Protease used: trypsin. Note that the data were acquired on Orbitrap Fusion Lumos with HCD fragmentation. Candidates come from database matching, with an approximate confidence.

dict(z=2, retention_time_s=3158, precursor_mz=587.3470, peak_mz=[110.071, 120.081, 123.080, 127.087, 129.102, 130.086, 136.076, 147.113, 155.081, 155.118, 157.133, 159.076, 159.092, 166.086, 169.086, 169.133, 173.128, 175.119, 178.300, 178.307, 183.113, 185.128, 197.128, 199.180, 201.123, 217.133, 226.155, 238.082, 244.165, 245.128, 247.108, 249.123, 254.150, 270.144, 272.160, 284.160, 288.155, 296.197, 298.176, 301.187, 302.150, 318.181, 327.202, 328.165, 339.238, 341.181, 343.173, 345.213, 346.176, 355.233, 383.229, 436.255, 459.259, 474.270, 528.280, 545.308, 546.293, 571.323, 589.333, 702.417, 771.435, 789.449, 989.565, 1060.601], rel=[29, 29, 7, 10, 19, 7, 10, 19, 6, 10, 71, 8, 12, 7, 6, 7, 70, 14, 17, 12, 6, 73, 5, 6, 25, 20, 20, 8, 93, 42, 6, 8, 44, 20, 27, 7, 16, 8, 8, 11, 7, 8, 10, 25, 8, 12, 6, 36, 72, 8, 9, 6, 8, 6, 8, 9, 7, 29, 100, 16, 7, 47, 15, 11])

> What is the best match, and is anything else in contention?
- LASISLPFTPK	0.99

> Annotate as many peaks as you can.
- 120.081: F immonium
- 129.102: y1-H2O
- 130.086: y1-NH3
- 147.113: y1
- 157.133: a2
- 159.076: internal AS
- 173.128: internal SI-CO
- 183.113: internal SI-H2O
- 185.128: b2
- 201.123: internal SI
- 217.133: internal PF-CO
- 226.155: y2-H2O
- 244.165: y2
- 245.128: internal PF
- 249.123: internal FT
- 254.150: b3-H2O
- 270.144: internal SIS-H2O
- 272.160: b3
- 288.155: internal SIS
- 298.176: internal SLP
- 327.202: y3-H2O
- 328.165: internal PFT-H2O
- 345.213: y3
- 346.176: internal PFT
- 459.259: internal LPFT
- 474.270: y4-H2O
- 571.323: y5-H2O
- 589.333: y5
- 702.417: y6
- 771.435: y7-H2O
- 789.449: y7
- 989.565: y9
- 1060.601: y10

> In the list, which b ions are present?
b2 and b3.